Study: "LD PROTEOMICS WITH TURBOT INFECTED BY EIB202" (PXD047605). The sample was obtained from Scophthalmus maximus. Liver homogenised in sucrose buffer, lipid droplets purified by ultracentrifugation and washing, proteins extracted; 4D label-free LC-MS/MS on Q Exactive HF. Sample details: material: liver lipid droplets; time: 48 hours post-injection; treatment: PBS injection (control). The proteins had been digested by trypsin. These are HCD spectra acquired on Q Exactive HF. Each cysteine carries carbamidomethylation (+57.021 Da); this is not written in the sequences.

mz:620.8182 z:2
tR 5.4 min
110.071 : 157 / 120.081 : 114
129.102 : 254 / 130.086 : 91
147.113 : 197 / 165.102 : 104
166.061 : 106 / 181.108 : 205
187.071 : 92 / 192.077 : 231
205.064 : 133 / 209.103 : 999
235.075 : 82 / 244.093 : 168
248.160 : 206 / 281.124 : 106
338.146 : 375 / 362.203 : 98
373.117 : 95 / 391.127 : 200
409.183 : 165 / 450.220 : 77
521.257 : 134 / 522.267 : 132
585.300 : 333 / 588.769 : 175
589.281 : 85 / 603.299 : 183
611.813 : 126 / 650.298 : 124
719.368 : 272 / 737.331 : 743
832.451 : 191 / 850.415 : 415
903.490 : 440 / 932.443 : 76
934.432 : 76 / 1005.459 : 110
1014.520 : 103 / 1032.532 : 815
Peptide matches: {"AHEALTQQSQK": 0.99}
Modified residues: none | Calculated mass: 1239.6208 Da | Precursor error: +0.9 ppm | Intensity explained: 56% | Bonds covered: 7 of 10 | Residues whose order the peaks leave open: T6-Q8, S9-Q10
Explained peaks: 147.113 [y1] | 362.203 [y3] | 719.368 [y6] | 832.451 [y7] | 903.490 [y8] | 1032.532 [y9] | 585.300 [y10++] | 209.103 [b2] | 338.146 [b3] | 409.183 [b4] | 522.267 [b5] | 129.102 [y1-H2O] | 130.086 [y1-NH3] | 1014.520 [y9-H2O] | 181.108 [a2] | 611.813 [prec-H2O++] | 110.071 [imm H]
Likely also present: ADGM[Oxidation]ISEASDTK (2+, m/z 620.77): 187.071 [b2] | 244.093 [b3] | 248.160 [y2] | 391.127 [b4] | 450.220 [y4] | 521.257 [y5] | 650.298 [y6] | 737.331 [y7] | 850.415 [y8]